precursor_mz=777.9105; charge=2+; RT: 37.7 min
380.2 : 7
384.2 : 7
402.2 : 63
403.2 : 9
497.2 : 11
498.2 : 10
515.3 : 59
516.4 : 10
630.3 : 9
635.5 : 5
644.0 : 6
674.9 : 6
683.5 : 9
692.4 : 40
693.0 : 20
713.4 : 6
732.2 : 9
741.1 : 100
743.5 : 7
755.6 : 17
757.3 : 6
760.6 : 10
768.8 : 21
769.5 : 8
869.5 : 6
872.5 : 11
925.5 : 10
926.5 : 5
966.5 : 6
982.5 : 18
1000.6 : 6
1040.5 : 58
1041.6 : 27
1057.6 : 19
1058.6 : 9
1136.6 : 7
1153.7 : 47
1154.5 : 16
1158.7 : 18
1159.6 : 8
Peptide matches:
1) (cam)-NPQTGKEIDIPASK | 85%
Formula: C66H111N19O24
Monoisotopic mass: 1553.8049 Da
Error: +1.0 ppm
Bond coverage: 10 of 13
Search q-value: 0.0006
Source protein: DNA-binding protein HU (hup, Q99U17)
Protein's organism: Staphylococcus aureus
Precursor neutral mass: 1553.806 Da
Assigned peaks: y4 (402.2) | y5 (515.3) | b9 (1040.5) | b10 (1153.7) | y13 2+ (692.4) | b9 iso1 (1041.6) | precursor-H2O 2+ (768.8) | y10 (1057.6) | y11 (1158.7) | y9-H2O (982.5) | b10 iso1 (1154.5) | y8 (872.5) | y5-H2O (497.2) | b4 (498.2) | b8 (925.5) | y5 iso1 (516.4) | y6 (630.3) | b6 or y13-H2O 2+ (683.5) | y10 iso1 (1058.6) | y4 iso1 (403.2) | y11 iso1 (1159.6) | y7 (743.5) | b3-NH3 (380.2) | y4-H2O (384.2) | b10-NH3 (1136.6) | y12 2+ (644.0) | y9 (1000.6) | b8 iso1 (926.5)

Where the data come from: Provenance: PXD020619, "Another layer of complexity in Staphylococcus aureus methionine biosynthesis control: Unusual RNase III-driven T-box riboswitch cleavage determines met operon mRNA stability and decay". The biological material was derived from Staphylococcus aureus subsp. aureus str. Newman. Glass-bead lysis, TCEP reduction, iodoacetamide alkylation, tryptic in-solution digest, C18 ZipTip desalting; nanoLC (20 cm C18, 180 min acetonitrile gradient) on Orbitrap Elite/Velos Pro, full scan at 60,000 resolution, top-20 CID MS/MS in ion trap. Sample conditions: strain: Newman; material: cells; medium: chemically defined medium without methionine; treatment: methionine addition after methionine deprivation; dose: 10 mM methionine; time: 240 min after methionine addition; method: Orbitrap Elite, label-free. Peptides were generated by digestion with trypsin. Peptides were fragmented with CID. Fragment tolerance: 0.5 m/z.